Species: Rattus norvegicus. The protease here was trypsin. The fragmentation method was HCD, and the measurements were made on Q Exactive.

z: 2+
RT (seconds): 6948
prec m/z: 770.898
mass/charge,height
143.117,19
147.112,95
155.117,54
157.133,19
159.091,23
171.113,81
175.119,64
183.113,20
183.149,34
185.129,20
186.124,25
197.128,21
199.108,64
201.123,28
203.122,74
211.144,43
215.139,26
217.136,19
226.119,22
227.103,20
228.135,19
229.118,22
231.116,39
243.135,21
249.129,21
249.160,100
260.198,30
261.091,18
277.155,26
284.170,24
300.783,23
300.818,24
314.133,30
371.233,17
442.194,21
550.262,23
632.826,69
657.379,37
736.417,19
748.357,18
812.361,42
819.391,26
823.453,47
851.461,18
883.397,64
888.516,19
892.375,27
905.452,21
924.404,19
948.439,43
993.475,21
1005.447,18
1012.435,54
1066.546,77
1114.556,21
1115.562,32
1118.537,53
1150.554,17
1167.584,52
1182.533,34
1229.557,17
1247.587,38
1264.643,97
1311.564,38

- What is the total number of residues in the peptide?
  13 residues long.

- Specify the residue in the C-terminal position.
  Lysine (K).

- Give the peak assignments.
  147.112: y_1, 249.160: a_2, 260.198: y_2, 277.155: b_2, 314.133: int PTD, 442.194: int PTDQ, 632.826: y_11 2+, 736.417: y_6, 823.453: y_7, 1066.546: y_9, 1150.554: y_10-NH3, 1167.584: y_10, 1264.643: y_11

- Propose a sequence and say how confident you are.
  {"LYPTDQSTFDLLK": 0.99}

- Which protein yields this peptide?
  Glucocorticoid receptor (Nr3c1, P06536), residues 204 to 216 (not unique: other genes encoding it, 1).

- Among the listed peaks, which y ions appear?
  y1, y2, y6, y7, y9, y10 and y11.